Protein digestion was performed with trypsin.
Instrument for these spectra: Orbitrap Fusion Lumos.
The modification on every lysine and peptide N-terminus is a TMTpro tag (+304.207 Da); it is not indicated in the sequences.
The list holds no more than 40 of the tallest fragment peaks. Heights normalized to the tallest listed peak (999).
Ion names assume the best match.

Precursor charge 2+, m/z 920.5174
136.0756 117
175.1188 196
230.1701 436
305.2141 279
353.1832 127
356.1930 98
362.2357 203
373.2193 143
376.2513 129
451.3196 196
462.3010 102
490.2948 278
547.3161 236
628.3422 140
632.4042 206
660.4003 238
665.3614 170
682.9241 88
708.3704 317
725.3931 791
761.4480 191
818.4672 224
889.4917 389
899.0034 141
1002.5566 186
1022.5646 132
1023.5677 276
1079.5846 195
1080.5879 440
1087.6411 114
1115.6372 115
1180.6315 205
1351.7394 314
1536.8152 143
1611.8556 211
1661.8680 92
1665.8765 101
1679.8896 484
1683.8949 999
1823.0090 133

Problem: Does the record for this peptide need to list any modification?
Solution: No reportable modification.

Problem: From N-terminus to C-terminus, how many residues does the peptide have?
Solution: Length: 16 residues.

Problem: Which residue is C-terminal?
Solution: That is arginine (R).

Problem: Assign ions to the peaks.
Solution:
175.1188	y1 +R
373.2193	y3 +PT
628.3422	y6 +PGT
725.3931	y7 +P
1022.5646	y10 +PSL
1079.5846	y11 +G
1180.6315	y12 +T
362.2357	b1 +G
490.2948	b2 +Q
547.3161	b3 +G
660.4003	b4 +L
761.4480	b5 +T
818.4672	b6 +G
1002.5566	b8 +PS
1115.6372	b9 +L
356.1930	y3-NH3
708.3704	y7-NH3
462.3010	a2
632.4042	a4
1087.6411	a9
353.1832	int. PPGT
305.2141	tag ion

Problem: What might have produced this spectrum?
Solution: {"GQGLTGPSLPPGTPTR": "99%"}

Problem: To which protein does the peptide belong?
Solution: Peroxisomal bifunctional enzyme (Ehhadh, Q9DBM2), residues 531 to 546.